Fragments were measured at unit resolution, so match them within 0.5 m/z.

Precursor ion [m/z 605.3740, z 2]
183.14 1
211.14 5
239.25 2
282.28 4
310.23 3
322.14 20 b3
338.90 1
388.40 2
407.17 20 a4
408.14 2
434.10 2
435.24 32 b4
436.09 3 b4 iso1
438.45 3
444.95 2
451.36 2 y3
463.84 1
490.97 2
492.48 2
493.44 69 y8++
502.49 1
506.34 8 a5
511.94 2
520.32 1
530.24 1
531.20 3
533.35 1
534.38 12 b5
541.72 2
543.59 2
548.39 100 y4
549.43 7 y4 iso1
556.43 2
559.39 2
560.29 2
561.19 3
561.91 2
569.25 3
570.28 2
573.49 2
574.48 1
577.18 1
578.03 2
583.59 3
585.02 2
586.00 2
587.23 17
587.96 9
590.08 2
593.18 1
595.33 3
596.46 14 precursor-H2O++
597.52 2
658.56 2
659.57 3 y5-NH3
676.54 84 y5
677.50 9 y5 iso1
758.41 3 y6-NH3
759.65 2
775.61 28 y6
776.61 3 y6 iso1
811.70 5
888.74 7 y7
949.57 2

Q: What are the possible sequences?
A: {"(-17.03)-QLPLVKPYLR": "very high"}

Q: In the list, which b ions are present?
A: b3, b4 and b5.

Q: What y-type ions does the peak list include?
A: y3, y4, y5, y6, y7 and y8.

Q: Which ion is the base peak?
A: Ion y4 is the peak at m/z 548.39: the last 4 residues (PYLR), charge 1+.

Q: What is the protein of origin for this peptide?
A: Clathrin heavy chain 2 (CLTCL1, P53675), residues 1444 to 1453; number of other genes with the same peptide: 1.